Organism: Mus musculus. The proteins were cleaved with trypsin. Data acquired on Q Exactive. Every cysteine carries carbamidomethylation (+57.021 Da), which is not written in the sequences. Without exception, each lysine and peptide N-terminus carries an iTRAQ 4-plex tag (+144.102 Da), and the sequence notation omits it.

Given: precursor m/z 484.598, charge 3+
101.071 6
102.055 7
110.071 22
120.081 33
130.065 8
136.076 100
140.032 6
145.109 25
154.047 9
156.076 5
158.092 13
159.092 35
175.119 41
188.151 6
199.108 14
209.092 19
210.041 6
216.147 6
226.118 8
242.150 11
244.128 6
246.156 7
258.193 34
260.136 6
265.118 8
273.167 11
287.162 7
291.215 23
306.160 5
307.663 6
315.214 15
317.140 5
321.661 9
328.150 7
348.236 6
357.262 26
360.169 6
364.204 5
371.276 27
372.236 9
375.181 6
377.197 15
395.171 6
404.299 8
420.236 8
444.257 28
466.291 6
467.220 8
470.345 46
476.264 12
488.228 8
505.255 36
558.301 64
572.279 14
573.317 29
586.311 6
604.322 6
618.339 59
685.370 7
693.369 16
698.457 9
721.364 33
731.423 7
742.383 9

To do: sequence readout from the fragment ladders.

Precursor m/z 484.598 at 3+ works out to 1450.772 Da neutral mass.

Reading from the C-terminal end, the y series starts at water plus a proton (19.018):
y1 175.119: +156.101 = R
y2 246.156: +71.037 = A
y3 377.197: +131.041 = M
y4 505.255: +128.058 = Q
y5 618.339: +113.084 = L/I
y6 731.423: +113.084 = L/I
Step from the last y ion to MH+: 720.36 = unidentified residues

Here is the b series, read from the N-terminus and starting from a proton (1.007):
b1 216.147: +215.140 = A with the terminal +144.10
b2 315.214: +99.067 = V
b3 444.257: +129.043 = E
b4 558.301: +114.044 = N
b5 721.364: +163.063 = Y

The sequence assigned to this spectrum is AVENYLIQMAR, and its computed mass is 1450.772 Da. The masses do not tell L from I, so that choice is not read from the ladders.

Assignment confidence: 99%
Fragment ions: {"y1 +R": 175.119, "y2 +A": 246.156, "y3 +M": 377.197, "y4 +Q": 505.255, "y5 +I": 618.339, "y6 +L": 731.423, "b1 +A": 216.147, "b2 +V": 315.214, "b3 +E": 444.257, "b4 +N": 558.301, "b5 +Y": 721.364, "y1-NH3": 158.092, "y3-NH3": 360.169, "y4-NH3": 488.228, "a1": 188.151, "a5": 693.369, "internal IQ": 242.150, "Imm-Q": 101.071, "Imm-E": 102.055, "Imm-Y": 136.076, "whole tag": 145.109}